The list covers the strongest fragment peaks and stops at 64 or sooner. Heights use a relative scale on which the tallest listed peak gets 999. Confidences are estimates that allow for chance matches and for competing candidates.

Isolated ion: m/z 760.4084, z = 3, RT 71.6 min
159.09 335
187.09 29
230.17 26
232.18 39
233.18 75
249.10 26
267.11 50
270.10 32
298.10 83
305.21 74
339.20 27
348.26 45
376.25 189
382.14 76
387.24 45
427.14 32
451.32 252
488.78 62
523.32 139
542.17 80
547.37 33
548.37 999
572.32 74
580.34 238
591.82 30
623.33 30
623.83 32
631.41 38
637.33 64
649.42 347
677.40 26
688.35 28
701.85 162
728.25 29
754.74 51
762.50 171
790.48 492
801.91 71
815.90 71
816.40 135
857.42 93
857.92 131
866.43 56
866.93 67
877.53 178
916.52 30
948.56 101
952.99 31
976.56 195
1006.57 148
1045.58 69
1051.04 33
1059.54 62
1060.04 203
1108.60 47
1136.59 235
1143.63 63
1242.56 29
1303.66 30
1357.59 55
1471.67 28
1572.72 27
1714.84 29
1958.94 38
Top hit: (tmtpro)-AFGPLWC(cam)HEDITPK(tmtpro)
ID confidence: very strong, 99%
Chemical formula: C93[13C]14H161N21[15N]4O27S | Calculated monoisotopic mass: 2278.2066 Da | Matched intensity: 80% | Residues whose order the peaks leave open: D10-I11
Labelled peaks:
548.37	y2
790.48	b5
649.42	y3
159.09	W immonium
451.32	y1
580.34	b3
1136.59	b7
976.56	b6
376.25	b1
877.53	y5
701.85	b9^2+
1006.57	y6
523.32	b2
816.40	b11^2+ isotope
857.92	b12-H2O^2+ isotope
948.56	a6
857.42	b12-H2O^2+
298.10	C(cam)H internal
542.17	C(cam)HED internal
382.14	HED internal
572.32	y7^2+
305.21	whole tag
815.90	b11^2+
866.93	b12^2+ isotope
637.33	b8^2+
1143.63	y7
866.43	b12^2+
754.74	parent-NH3^3+
267.11	HE internal
1108.60	a7
348.26	a1
631.41	y3-H2O
427.14	C(cam)HE internal
270.10	C(cam)H-CO internal
1303.66	y8
249.10	HE-H2O internal
677.40	b4

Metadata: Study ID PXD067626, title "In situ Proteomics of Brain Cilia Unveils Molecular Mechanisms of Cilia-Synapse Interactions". The sample under study is from Mus musculus. Experimental condition: extract: streptavidin-enriched biotinylated proteins; fraction: fraction 8. The proteins had been digested by trypsin. Tandem mass spectra were obtained by HCD.